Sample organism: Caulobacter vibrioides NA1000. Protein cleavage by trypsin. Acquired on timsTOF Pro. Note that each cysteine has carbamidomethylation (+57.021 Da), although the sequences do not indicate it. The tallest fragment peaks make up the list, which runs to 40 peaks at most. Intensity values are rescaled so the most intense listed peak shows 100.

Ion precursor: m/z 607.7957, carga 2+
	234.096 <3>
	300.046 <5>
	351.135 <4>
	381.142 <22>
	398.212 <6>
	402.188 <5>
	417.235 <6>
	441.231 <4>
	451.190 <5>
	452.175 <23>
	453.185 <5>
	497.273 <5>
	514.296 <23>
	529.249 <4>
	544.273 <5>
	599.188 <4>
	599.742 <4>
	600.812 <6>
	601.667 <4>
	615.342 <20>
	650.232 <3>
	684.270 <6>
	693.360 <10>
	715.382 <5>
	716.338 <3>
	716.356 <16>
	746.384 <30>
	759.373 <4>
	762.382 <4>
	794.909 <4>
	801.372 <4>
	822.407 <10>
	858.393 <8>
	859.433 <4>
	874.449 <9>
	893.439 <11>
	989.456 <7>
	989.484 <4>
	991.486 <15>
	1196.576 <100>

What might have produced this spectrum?
QPDGAMTPIER
Confidence: 0.99

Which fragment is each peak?
746.384 = y6, 452.175 = b5-NH3, 514.296 = y4, 381.142 = b4-NH3, 615.342 = y5, 874.449 = y8, 684.270 = b7-NH3, 497.273 = y4-NH3, 451.190 = b5-H2O, 441.231 = int TPIE, 989.484 = y9